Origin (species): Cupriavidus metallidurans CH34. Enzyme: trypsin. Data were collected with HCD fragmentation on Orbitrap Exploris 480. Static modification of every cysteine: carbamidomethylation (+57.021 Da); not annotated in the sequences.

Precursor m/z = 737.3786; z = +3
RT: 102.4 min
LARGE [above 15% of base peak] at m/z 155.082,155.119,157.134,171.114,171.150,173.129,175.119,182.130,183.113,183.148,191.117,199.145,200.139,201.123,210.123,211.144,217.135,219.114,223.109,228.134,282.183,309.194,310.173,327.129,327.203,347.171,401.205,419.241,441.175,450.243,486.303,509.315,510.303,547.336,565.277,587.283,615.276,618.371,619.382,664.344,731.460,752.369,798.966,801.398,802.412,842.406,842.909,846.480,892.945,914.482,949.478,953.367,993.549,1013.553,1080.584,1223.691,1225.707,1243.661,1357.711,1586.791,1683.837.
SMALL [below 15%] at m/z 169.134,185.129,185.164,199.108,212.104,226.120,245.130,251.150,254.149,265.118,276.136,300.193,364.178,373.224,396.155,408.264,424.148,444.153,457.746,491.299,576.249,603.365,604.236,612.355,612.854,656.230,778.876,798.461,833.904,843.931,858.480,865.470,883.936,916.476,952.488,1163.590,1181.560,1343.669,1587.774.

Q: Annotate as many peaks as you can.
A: y4+ (547.336), y5+ +A (618.371), y6+ +I (731.460), y7+ +D (846.480), y8+ +F (993.549), y9+ +S (1080.584), y10+ +Y (1243.661), y11+ +N (1357.711), y14+ +GGD (1586.791), y15+ +P (1683.837), y15++ (842.406), y16++ +T (892.945), b2+ +QV (228.134), b3+ +V (327.203), y3-NH3++ (217.135), y15-NH3++ (833.904), y16-H2O++ (883.936), b2-H2O+ (210.123), b3-H2O+ (309.194), b3-NH3+ (310.173), b4-H2O+ (408.264), b5-H2O+ (509.315), b10-H2O+ (949.478), a2+ (200.139), int PGG (212.104), int IAP (282.183), int VVT (300.193), int PGGD (327.129), int PGGDN (441.175), int PGGDNY (604.236), y15++ isotope (842.909)

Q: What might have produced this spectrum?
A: QVVVTPGGDNYSFDIAPFRK [99%]